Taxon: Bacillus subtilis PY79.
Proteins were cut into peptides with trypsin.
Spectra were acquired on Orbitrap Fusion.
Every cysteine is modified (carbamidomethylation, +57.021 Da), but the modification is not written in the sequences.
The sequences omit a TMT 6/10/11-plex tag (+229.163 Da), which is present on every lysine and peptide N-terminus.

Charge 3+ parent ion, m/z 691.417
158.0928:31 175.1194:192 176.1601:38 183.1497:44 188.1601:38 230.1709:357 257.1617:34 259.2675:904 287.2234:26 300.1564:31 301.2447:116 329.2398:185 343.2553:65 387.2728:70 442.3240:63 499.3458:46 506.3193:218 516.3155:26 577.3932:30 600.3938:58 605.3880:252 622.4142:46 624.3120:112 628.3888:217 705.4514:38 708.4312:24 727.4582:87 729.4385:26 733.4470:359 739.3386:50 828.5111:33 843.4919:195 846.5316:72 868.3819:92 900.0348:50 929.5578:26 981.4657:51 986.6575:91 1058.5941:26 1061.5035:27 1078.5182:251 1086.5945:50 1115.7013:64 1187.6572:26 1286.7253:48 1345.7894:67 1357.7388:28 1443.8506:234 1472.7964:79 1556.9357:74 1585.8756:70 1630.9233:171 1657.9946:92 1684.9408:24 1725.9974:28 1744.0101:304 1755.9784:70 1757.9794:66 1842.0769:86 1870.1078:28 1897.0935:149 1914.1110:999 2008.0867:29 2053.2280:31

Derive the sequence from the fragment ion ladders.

The uncharged mass of the precursor at m/z 691.417 (3+) is 2071.229 Da.

Start at 19.018 (water plus a proton) and follow the y series from the C-terminus:
y1 175.1194: +156.1016 = R
y3 387.2728: +212.1534 = a mass that would fit L/I + V
y4 516.3155: +129.0427 = E
y6 986.6575: +470.3420 = a mass that would fit K(+229.16) + L/I
y7 1115.7013: +129.0438 = E
y9 1345.7894: +230.0881 = a mass that would fit E + T
y(n) 1630.9233: +285.1339 = a mass that would fit E + R, or V + W
y(n) 1744.0101: +113.0868 = L/I
Interval from the last y ion to the full peptide (MH+): 328.23 = V with the terminal +229.16

Stepping through the b ions from the N-terminus, beginning from a proton (1.007):
b1 329.2398: +328.2325 = V with the terminal +229.16
b2 442.3240: +113.0842 = L/I
b3 499.3458: +57.0218 = G
b4 628.3888: +129.0430 = E
b5 727.4582: +99.0694 = V
b6 828.5111: +101.0529 = T
b8 1086.5945: +258.0834 = a gap consistent with E + E
b9 1443.8506: +357.2561 = K(+229.16)
b10 1556.9357: +113.0851 = L/I

Given the precursor mass, the b ion at 828.5111 and the y ion at 1115.7013 break bonds that are 129.03 apart: E

The steps fix VLGEVTEEKLE(212.1534 Da)R, where a mass stands for residues that they leave open. Mass does not tell L from I, so L stands for either.

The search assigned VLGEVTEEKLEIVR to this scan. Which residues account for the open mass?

- IV: calculated 212.152, observed 212.1534
Its calculated mass is 2071.229 Da, and the precursor gives 2071.229.

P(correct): 0.99
Peaks accounted for: 158.0928 -> y1-NH3, 175.1194 -> y1, 230.1709 -> tag ion, 257.1617 -> y2-NH3, 300.1564 -> int LGE, 301.2447 -> a1, 329.2398 -> b1, 387.2728 -> y3, 442.3240 -> b2, 499.3458 -> b3, 516.3155 -> y4, 600.3938 -> a4, 628.3888 -> b4, 727.4582 -> b5, 729.4385 -> int EEKL, 828.5111 -> b6, 843.4919 -> b11(2+), 900.0348 -> b12(2+), 986.6575 -> y6, 1058.5941 -> a8, 1086.5945 -> b8, 1115.7013 -> y7, 1345.7894 -> y9, 1443.8506 -> b9, 1556.9357 -> b10, 1630.9233 -> y12, 1725.9974 -> y13-H2O, 1744.0101 -> y13
Another precursor seems to contribute: LYVQIM[Oxidation]PLEDANTYR (3+), giving 506.3193 -> b2, 605.3880 -> b3, 624.3120 -> y5, 733.4470 -> b4, 739.3386 -> y6, 846.5316 -> b5, 868.3819 -> y7, 981.4657 -> y8, 1078.5182 -> y9